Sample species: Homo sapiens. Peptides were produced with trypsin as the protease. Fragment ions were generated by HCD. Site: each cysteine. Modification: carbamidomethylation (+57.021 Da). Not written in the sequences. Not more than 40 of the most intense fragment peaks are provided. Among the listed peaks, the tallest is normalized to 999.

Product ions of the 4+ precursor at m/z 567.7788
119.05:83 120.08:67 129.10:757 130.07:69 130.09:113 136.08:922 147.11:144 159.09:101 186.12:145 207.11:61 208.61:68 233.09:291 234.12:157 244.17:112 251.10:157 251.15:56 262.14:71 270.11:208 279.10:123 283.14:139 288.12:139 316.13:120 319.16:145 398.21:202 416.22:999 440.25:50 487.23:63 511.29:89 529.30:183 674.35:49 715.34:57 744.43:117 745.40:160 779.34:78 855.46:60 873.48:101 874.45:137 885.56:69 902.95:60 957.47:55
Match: YDGKWEVEEMKESKLPGDK - very strong, 99%
PTMs: none | Error: +3.6 ppm | Bond coverage: 10 of 18 | Protein: Calnexin (CANX, P27824) | Residues: 100-118 | Protein's organism: Homo sapiens | Neutral mass: 2267.086 Da | Stretches of unproven order: Y1-D2, G3-K4, W5-E6, V7-K11, S13-K14
Assigned peaks:
416.22 → y4
136.08 → imm(Y)
129.10 → y1-H2O
270.11 → PGD internal
398.21 → y4-H2O
529.30 → y5
251.10 → a2
319.16 → y3
186.12 → GK internal
147.11 → y1
279.10 → b2
316.13 → WE internal
744.43 → y7
130.09 → y1-NH3
159.09 → imm(W)
873.48 → y8
511.29 → y5-H2O
779.34 → b6
262.14 → y2
208.61 → y4++
487.23 → DGKW internal
902.95 → y15++
855.46 → y8-H2O